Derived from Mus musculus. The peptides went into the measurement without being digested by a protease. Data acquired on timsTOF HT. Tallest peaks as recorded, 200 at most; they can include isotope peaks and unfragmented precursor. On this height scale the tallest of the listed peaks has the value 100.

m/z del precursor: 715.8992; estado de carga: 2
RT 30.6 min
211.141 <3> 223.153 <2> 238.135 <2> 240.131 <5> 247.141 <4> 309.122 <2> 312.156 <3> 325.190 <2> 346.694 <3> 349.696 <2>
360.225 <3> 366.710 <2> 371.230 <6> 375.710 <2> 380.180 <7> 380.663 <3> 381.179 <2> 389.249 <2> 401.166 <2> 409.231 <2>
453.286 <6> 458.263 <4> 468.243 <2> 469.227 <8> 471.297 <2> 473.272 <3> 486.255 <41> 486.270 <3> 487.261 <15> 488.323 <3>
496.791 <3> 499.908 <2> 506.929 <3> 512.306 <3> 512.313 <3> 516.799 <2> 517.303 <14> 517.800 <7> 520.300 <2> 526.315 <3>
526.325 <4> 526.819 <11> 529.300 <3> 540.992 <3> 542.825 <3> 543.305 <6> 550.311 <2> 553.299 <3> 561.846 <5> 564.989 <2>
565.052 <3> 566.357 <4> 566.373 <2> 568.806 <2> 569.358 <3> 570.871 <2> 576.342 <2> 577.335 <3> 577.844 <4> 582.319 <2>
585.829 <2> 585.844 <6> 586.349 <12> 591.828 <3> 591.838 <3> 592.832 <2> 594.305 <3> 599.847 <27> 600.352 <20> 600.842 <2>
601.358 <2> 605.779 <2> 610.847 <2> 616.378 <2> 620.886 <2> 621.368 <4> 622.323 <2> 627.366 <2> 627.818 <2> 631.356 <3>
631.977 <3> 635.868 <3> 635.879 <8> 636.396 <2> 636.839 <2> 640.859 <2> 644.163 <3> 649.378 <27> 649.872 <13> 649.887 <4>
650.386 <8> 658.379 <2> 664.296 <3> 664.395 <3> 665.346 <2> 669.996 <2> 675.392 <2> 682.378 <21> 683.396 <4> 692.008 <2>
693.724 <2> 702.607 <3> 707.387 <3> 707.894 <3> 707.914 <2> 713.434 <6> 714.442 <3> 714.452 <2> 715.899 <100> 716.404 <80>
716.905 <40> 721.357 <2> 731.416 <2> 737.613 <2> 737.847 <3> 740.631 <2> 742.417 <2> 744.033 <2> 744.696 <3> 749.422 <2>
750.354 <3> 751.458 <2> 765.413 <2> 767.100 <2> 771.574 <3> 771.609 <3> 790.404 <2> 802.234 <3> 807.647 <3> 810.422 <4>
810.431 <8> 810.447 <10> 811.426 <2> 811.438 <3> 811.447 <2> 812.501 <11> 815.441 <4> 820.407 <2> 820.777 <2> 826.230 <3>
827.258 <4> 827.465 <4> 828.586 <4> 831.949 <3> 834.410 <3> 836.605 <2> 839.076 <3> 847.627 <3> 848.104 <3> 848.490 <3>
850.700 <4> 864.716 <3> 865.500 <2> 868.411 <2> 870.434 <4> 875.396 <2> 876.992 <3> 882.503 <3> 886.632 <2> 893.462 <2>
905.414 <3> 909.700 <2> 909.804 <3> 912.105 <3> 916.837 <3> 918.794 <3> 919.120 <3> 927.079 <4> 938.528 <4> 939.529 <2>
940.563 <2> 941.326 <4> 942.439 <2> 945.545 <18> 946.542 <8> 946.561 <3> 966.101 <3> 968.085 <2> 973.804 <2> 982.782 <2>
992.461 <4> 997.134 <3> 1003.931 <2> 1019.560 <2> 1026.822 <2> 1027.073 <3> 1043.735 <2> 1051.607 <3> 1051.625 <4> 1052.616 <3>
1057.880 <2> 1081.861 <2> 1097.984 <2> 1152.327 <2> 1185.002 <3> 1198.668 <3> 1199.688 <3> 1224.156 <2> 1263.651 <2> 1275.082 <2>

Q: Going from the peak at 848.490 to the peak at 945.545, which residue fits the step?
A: Measured gap 97.055 versus residue mass 97.053: a match to proline (P).

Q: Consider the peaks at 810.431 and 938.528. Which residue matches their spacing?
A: Observed 128.097, residue mass 128.095, matched to lysine (K).

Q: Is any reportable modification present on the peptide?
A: Nope.

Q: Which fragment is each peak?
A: 380.180 [y_3 +FVD], 621.368 [y_5 +KL], 749.422 [y_6 +Q], 848.490 [y_7 +V], 945.545 [y_8 +P], 473.272 [y_8^2], 371.230 [b_3 +KEL], 486.255 [b_4 +D], 682.378 [b_6 +PV], 810.431 [b_7 +Q], 938.528 [b_8 +K], 1051.607 [b_9 +L], 526.315 [b_9^2], 1198.668 [b_10 +F], 599.847 [b_10^2], 649.378 [b_11^2 +V], 731.416 [y_6-18], 240.131 [b_2-18], 468.243 [b_4-18], 469.227 [b_4-17], 665.346 [b_6-17], 517.303 [b_9-18^2], 640.859 [b_11-17^2], 458.263 [a_4], 707.387 [parent-17^2], 715.899 [parent^2], 247.141 [int(FV)], 312.156 [int(DPV)], 360.225 [int(LFV)], 488.323 [int(KLFV)], 713.434 [int(PVQKLF)], 381.179 [y_3 M+1], 487.261 [b_4 M+1], 517.800 [b_9-18^2 M+1], 600.352 [b_10^2 M+1], 707.894 [parent-17^2 M+1], 714.442 [int(PVQKLF) M+1], 716.404 [parent^2 M+1], 716.905 [parent^2 M+2], 811.438 [b_7 M+1], 939.529 [b_8 M+1], 946.542 [y_8 M+1], 1052.616 [b_9 M+1]

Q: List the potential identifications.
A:
1. KELDPVQKLFVD: 99%

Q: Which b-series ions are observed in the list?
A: b3, b4, b6, b7, b8, b9, b10 and b11.